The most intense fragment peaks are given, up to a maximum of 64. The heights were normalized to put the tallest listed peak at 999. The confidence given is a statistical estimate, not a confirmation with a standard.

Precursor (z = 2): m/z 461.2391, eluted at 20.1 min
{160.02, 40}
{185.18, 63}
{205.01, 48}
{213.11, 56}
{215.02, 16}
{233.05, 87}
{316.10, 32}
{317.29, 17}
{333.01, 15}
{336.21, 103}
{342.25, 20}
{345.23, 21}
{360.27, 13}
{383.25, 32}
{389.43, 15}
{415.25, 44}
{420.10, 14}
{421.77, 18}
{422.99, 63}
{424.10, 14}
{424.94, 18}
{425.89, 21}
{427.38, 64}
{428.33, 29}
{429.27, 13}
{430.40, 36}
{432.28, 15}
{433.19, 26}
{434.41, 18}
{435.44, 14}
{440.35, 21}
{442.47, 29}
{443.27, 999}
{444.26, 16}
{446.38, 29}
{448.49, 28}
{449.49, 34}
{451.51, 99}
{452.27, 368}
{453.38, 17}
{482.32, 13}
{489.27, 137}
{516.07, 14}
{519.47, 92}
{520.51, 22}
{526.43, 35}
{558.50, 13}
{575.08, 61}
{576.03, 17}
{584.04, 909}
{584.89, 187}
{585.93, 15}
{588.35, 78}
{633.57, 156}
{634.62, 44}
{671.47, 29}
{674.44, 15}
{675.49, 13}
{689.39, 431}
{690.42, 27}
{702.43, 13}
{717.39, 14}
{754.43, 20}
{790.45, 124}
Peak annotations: 205.01: a2, 233.05: b2, 316.10: b3-H2O, 336.21: y7-H2O^2, 345.23: y7^2, 433.19: b4, 452.27: precursor-H2O^2, 489.27: y5, 588.35: y6, 671.47: y7-H2O, 689.39: y7, 690.42: y7 iso1, 790.45: y8
Assignment: MTTVGDAVK
Conf.: secure, 99%
Formula: C38H68N10O14S; Precursor mass error: -0.1 ppm; Explained intensity: 30%; Backbone bonds with an ion: 4 of 8; Residues whose order the peaks leave open: G5-K9

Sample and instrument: Proteins were proteolysed with trypsin. Fragmentation by CID; spectra measured on LTQ Orbitrap Velos. Fragment m/z values are accurate only to about 0.5.